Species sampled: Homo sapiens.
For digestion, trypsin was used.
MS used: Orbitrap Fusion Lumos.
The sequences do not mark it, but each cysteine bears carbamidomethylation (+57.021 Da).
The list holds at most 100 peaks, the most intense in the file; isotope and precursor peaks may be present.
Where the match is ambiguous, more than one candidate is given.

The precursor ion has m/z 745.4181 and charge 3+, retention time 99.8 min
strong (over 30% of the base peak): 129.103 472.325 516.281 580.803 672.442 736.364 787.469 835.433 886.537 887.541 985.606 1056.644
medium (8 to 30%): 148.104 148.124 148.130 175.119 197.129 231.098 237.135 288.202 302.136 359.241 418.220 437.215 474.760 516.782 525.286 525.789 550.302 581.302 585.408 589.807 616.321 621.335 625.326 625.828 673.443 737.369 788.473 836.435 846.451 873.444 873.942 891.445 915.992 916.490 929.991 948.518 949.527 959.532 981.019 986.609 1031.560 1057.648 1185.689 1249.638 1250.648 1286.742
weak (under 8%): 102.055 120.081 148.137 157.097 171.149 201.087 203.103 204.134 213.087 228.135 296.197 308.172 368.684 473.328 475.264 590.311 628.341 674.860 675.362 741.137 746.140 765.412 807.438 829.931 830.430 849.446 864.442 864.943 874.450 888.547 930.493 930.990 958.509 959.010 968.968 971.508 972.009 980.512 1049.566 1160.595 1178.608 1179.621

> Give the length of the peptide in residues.
21 amino acid residues.

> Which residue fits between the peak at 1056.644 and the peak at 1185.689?
The spacing comes out at 129.045. That corresponds to glutamate (E), residue mass 129.043.

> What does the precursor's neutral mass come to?
A neutral mass of 2233.232 Da follows from (m/z − 1.00728) × 3.

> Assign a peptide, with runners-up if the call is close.
VHAELADVLTEVVVDSVLAVR, 99%

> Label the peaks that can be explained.
102.055 (imm E), 175.119 (y(1)), 237.135 (b(2)), 302.136 (VDS internal), 308.172 (b(3)), 368.684 (b(7)(2+)), 418.220 (b(8)(2+)), 437.215 (b(4)), 474.760 (b(9)(2+)), 475.264 (b(9)(2+)+i), 516.281 (b(10)-H2O(2+)), 516.782 (b(10)-H2O(2+)+i), 525.286 (b(10)(2+)), 525.789 (b(10)(2+)+i), 550.302 (b(5)), 580.803 (b(11)-H2O(2+)), 581.302 (b(11)-H2O(2+)+i), 589.807 (b(11)(2+)), 590.311 (b(11)(2+)+i), 621.335 (b(6)), 736.364 (b(7)), 737.369 (b(7)+i), 807.438 (a(8)), 835.433 (b(8)), 836.435 (b(8)+i), 948.518 (b(9)), 949.527 (b(9)+i), 1031.560 (b(10)-H2O), 1049.566 (b(10)), 1056.644 (y(10)), 1057.648 (y(10)+i), 1160.595 (b(11)-H2O), 1178.608 (b(11)), 1179.621 (b(11)+i), 1185.689 (y(11)), 1286.742 (y(12))

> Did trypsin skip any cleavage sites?
None present.